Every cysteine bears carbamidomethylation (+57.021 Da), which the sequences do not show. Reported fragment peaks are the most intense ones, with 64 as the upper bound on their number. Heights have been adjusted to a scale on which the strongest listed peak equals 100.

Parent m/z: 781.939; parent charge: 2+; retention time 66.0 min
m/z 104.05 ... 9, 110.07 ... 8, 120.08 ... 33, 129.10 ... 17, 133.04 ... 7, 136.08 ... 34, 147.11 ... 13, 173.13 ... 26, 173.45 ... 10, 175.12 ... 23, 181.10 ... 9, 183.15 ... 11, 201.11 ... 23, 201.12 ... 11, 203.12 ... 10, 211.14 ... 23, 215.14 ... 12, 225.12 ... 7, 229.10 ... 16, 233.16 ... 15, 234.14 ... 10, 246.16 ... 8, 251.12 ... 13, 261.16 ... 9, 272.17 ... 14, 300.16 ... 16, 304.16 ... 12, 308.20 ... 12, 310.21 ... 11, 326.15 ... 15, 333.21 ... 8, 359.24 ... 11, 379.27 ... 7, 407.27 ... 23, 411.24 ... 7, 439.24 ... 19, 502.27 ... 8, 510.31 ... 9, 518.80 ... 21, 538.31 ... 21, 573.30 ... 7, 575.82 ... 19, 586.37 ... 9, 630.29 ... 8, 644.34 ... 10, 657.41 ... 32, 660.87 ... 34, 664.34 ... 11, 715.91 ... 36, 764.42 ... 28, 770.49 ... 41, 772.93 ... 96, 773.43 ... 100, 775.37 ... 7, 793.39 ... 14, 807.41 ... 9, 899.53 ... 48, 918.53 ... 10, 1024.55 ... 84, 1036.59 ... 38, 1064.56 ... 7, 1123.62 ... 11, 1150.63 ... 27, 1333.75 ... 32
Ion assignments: 175.12 (y1 +R); 246.16 (y2 +A); 359.24 (y3 +L); 586.37 (y5 +NI); 657.41 (y6 +A); 770.49 (y7 +I); 899.53 (y8 +E); 1036.59 (y9 +H); 518.80 (y9²⁺); 1150.63 (y10 +N); 575.82 (y10²⁺); 660.87 (y12²⁺ +GL); 300.16 (b3 +ELG); 664.34 (b6 +LNH); 793.39 (b7 +E); 225.12 (b2-H2O); 775.37 (b7-H2O); 215.14 (a2); 772.93 (parent-H2O²⁺); 110.07 (imm. H); 773.43 (parent-H2O²⁺ iso1)
Assignment: ELGLNHEIANILAR
P(correct): 99%
Modifications: none | Elemental formula: C68H115N21O21 | Monoisotopic mass: 1561.8576 Da | Bond coverage: 11 of 13 | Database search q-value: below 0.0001 | Protein match: Glutamine--tRNA ligase (glnS, A0AA86AL08) | Residues: 585-598 | Species: Sulfurospirillum multivorans

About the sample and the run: The study covers Sulfurospirillum multivorans and Sulfurospirillum cavolei NBRC 109482. Sample conditions: material: cells; extract: crude extract, short SDS gel cleanup. Enzyme: trypsin. Instrument: Orbitrap Fusion; fragmentation: HCD.